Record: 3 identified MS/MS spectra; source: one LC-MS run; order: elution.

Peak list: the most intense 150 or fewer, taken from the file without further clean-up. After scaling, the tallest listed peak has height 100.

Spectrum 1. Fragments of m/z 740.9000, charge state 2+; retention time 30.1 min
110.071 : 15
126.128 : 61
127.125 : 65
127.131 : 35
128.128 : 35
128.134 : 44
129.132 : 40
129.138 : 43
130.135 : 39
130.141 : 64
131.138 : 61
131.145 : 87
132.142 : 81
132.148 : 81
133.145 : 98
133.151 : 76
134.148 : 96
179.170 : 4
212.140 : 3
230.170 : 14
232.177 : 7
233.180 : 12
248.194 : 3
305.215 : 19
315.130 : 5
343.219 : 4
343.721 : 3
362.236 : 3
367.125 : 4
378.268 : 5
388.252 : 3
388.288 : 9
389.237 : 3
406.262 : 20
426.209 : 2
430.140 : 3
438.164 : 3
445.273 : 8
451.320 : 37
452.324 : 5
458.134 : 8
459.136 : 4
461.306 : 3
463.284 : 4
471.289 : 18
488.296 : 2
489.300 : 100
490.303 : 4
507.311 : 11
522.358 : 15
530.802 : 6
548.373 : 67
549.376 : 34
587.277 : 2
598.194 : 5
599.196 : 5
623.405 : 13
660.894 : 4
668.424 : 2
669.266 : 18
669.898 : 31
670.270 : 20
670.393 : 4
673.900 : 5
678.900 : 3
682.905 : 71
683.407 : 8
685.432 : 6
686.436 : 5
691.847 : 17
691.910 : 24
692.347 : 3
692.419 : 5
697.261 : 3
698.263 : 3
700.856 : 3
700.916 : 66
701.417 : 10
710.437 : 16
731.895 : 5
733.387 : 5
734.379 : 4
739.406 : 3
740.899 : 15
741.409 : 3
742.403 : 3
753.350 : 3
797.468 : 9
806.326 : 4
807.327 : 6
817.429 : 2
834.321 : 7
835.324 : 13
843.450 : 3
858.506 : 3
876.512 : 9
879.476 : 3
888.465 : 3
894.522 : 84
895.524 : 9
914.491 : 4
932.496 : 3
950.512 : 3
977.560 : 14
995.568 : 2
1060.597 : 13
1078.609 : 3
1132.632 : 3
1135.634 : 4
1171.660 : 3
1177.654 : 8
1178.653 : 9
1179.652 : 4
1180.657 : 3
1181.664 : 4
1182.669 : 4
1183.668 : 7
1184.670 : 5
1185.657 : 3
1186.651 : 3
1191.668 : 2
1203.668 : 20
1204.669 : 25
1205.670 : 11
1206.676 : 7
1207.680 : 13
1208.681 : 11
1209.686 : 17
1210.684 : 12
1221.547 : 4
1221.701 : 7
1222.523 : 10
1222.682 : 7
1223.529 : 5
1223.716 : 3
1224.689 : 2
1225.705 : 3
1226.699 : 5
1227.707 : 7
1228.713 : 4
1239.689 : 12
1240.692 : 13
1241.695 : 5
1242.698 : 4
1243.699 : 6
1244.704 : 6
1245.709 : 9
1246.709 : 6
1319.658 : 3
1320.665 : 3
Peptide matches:
  [+304.2071]-TT[+79.9663]PSSTAK[+304.2071], very strong
Formula: C48[13C]14H108N11[15N]4O23P
Monoisotopic mass: 1479.7831 Da
Order not fixed by the main ion series: none
Fragment annotation: 489.30 = b2-98; 133.15 = reporter; 134.15 = reporter; 131.15 = reporter; 894.52 = y6; 132.15 = reporter; 132.14 = reporter; 133.15 = reporter; 127.13 = reporter; 130.14 = reporter; 131.14 = reporter; 126.13 = reporter; 128.13 = reporter; 129.14 = reporter; 129.13 = reporter; 130.14 = reporter; 451.32 = y1; 128.13 = reporter; 127.13 = reporter; 691.91 = parent-98^2; 406.26 = b1; 305.22 = intact tag; 710.44 = y4; 522.36 = y2; 740.90 = parent^2; 977.56 = y7-98; 623.41 = y3; 895.52 = y6 13C; 876.51 = y6-18; 797.47 = y5; 731.90 = parent-18^2; 378.27 = a1; 452.32 = y1 13C; 490.30 = b2-98 13C; 753.35 = b4-18; 932.50 = b7-98; 587.28 = b2

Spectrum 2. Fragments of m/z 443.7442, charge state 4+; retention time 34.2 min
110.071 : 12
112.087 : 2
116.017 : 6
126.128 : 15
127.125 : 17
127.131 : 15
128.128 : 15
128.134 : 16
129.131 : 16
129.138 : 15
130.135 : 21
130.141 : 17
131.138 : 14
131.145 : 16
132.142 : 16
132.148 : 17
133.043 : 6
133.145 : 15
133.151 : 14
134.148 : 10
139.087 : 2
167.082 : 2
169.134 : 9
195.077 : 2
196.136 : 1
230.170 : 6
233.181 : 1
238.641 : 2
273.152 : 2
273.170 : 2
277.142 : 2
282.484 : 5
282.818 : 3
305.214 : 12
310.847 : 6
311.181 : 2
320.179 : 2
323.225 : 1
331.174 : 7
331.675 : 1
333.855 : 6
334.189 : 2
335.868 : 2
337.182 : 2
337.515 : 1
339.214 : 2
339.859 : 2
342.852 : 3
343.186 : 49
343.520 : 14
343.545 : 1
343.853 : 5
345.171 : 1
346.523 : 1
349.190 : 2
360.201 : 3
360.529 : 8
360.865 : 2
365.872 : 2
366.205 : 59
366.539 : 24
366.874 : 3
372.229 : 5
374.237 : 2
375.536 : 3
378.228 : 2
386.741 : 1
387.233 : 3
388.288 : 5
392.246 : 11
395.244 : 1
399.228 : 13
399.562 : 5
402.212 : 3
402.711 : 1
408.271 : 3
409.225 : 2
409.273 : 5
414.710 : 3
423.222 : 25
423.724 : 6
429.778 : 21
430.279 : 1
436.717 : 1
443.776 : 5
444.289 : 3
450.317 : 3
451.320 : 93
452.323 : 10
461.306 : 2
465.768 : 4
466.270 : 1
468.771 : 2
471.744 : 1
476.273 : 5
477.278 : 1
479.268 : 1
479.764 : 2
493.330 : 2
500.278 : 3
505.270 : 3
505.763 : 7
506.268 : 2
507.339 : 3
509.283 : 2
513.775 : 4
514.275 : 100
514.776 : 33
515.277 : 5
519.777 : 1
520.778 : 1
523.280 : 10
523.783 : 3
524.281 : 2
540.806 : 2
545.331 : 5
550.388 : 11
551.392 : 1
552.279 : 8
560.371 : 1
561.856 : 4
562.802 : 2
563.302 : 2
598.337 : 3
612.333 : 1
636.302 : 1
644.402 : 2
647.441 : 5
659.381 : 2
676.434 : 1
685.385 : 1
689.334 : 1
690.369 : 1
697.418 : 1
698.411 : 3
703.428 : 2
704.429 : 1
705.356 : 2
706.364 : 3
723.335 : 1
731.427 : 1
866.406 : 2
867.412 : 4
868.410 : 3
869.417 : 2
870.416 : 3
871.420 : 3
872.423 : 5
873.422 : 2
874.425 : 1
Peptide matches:
  [+304.2071]-SC[+57.0215]HRLS[+79.9663]PVK[+304.2071], very strong
Formula: C61[13C]14H129N18[15N]4O22PS
Monoisotopic mass: 1770.9461 Da
Order not fixed by the main ion series: none
Fragment annotation: 514.28 = b6-98^2; 451.32 = y1; 514.78 = b6-98^2 13C; 423.22 = b4^2; 130.14 = reporter; 130.14 = reporter; 127.13 = reporter; 132.15 = reporter; 131.15 = reporter; 128.13 = reporter; 132.14 = reporter; 129.13 = reporter; 126.13 = reporter; 129.14 = reporter; 127.13 = reporter; 133.15 = reporter; 128.13 = reporter; 133.15 = reporter; 131.14 = reporter; 305.21 = intact tag; 110.07 = imm H; 392.25 = b1; 550.39 = y2; 134.15 = reporter; 452.32 = y1 13C; 552.28 = b2; 133.04 = imm C(cam); 423.72 = b4^2 13C; 515.28 = b6-98^2 13C2; 282.48 = b4^3; 647.44 = y3; 561.86 = y7-98^2; 414.71 = b4-17^2; 282.82 = b4^3 13C; 479.76 = b5^2; 112.09 = imm R-17; 562.80 = b7-98^2; 320.18 = b5^3; 493.33 = y6-98^2; 563.30 = b7-98^2 13C; 551.39 = y2 13C; 612.33 = b8-98^2; 689.33 = b3; 345.17 = b3^2

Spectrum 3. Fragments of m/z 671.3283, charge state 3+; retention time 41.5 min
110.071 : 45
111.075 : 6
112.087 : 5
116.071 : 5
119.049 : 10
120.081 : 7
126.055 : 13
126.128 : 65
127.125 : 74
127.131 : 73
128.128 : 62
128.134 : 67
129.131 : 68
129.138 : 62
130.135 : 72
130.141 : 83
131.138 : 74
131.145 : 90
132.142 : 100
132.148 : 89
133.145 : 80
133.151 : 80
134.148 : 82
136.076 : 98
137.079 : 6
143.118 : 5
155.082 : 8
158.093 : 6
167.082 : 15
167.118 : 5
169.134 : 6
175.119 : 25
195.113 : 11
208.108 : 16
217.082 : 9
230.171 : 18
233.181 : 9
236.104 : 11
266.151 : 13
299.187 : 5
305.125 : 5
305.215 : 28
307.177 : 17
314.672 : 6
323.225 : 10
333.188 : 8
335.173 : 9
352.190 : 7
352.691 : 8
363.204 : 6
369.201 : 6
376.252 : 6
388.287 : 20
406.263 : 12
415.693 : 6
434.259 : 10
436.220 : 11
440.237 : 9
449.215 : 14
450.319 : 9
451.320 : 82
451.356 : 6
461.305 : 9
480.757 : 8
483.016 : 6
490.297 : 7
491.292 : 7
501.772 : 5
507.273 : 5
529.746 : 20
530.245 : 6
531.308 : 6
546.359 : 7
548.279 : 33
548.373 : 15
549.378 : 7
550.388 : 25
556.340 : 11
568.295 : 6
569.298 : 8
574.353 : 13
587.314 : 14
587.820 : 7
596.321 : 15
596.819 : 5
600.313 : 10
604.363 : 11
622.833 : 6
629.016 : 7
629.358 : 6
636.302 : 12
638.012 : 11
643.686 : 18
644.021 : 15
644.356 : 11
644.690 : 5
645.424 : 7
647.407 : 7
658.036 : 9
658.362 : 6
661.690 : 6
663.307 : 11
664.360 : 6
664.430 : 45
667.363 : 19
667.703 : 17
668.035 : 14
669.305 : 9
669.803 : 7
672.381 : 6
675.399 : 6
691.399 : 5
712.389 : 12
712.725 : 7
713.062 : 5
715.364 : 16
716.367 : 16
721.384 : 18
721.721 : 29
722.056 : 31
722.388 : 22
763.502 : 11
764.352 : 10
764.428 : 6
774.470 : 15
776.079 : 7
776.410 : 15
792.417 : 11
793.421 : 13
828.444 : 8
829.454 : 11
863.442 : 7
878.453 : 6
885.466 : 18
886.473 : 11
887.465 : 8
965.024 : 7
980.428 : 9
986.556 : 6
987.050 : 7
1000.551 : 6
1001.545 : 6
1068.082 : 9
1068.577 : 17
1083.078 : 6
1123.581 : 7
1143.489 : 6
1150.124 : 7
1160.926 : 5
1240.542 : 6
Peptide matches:
  [+304.2071]-GQSSGAAS[+79.9663]PGLFQAGHR, strong
Formula: C76[13C]7H132N25[15N]2O29P
Monoisotopic mass: 2010.9597 Da
Order not fixed by the main ion series: G1-Q2, S8-P9, G15-H16
Fragment annotation: 132.14 = reporter; 131.15 = reporter; 132.15 = reporter; 130.14 = reporter; 134.15 = reporter; 133.15 = reporter; 133.15 = reporter; 131.14 = reporter; 127.13 = reporter; 127.13 = reporter; 130.14 = reporter; 129.13 = reporter; 128.13 = reporter; 126.13 = reporter; 128.13 = reporter; 129.14 = reporter; 110.07 = imm H; 305.22 = intact tag; 175.12 = y1; 885.47 = y8; 721.38 = b5; 715.36 = y6; 886.47 = y8 13C; 792.42 = b6; 440.24 = y4; 828.44 = y7; 120.08 = imm F; 490.30 = b2; 863.44 = b7; 158.09 = y1-17; 111.08 = imm H 13C; 568.30 = y5; 764.43 = a6; 664.36 = b4; 369.20 = y3; 112.09 = imm R-17

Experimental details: Sample organism: Homo sapiens. Sample details: strain: HEC-50B; material: cells; time: 12 days culture; extract: phosphopeptides (Fe-NTA enrichment); mixed conditions: wild type and MAPK14 knockout, 2D monolayer and 3D spheroid; fraction: 3. Enzymatic digestion was performed using trypsin. Acquisition details: instrument Orbitrap Exploris 480, fragmentation HCD.